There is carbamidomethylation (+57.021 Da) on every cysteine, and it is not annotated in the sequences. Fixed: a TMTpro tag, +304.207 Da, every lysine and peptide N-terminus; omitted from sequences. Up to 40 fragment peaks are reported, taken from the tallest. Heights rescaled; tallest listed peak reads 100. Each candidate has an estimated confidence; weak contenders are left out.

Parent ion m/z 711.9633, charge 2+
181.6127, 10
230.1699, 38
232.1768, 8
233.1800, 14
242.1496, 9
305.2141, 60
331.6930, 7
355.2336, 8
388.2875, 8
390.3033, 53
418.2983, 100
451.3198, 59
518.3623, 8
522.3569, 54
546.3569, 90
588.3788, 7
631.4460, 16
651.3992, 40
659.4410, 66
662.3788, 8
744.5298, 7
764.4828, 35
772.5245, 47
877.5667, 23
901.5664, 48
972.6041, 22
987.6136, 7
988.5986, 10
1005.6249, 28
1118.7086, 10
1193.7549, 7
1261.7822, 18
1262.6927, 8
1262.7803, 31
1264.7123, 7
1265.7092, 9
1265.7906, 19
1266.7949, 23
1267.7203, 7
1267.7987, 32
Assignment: IQLLEAK, firm, 99%
PTMs: only the fixed ones | Molecular formula: C53[13C]14H117N11[15N]4O17 | Error: +1.2 ppm | Backbone bonds with an ion: 6 of 6 | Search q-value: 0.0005 | Protein match: Protein polybromo-1 (PBRM1, Q86U86) | Protein's organism: Homo sapiens | Precursor neutral mass: 1421.912 Da
Peak annotations: 451.32 is y1; 522.36 is y2; 651.40 is y3; 764.48 is y4; 877.57 is y5; 1005.62 is y6; 418.30 is b1; 546.36 is b2; 659.44 is b3; 772.52 is b4; 901.57 is b5; 972.60 is b6; 987.61 is y6-H2O; 988.60 is y6-NH3; 390.30 is a1; 518.36 is a2; 631.45 is a3; 744.53 is a4; 242.15 is QL internal; 355.23 is QLL internal; 305.21 is intact tag

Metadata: Source organism: Homo sapiens. Urea lysis, reduction and alkylation, chloroform-methanol precipitation, LysC/trypsin digestion, TMT labelling, basic pH reversed-phase fractionation (96 concatenated to 24, 12 analysed), LC-MS/MS on Orbitrap Eclipse. The sample: material: Merkel cell carcinoma cells. The protease here was trypsin. The instrument in this experiment was Orbitrap Eclipse; ions were fragmented by HCD.